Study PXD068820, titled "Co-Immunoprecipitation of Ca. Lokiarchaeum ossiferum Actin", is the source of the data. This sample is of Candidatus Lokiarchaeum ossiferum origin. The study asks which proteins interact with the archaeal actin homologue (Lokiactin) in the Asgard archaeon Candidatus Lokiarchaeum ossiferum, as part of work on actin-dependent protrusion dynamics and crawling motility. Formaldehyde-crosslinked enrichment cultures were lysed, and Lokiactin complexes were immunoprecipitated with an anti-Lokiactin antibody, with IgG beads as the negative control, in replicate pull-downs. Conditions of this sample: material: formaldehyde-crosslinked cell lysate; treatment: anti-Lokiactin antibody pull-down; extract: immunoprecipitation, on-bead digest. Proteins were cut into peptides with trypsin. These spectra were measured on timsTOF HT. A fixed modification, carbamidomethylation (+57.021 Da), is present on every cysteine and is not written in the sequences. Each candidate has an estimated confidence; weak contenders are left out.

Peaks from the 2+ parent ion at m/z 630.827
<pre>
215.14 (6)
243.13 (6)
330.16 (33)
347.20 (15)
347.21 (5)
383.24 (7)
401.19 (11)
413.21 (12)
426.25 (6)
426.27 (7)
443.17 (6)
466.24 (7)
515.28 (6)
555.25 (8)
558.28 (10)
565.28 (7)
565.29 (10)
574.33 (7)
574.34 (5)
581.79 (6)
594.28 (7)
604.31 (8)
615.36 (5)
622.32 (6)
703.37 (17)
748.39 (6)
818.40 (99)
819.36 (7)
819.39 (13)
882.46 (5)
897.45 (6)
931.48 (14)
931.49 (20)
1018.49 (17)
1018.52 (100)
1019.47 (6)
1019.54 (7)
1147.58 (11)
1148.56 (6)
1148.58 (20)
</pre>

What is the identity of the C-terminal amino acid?
Residue: arginine (R).

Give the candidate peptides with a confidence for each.
IESIDENITAR [secure]

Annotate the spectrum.
215.14 a2
243.13 b2
330.16 b3
347.20 y3
401.19 y7-NH3++
466.24 y8++
558.28 b5
565.28 y10-H2O++
574.33 y5
622.32 parent-NH3++
703.37 y6
818.40 y7
931.48 y8
1018.52 y9
1147.58 y10

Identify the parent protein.
Glutamate--tRNA ligase (NEF87_001985, A0ABY6HQA7), residues 509 to 519.

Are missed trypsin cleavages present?
The peptide contains none.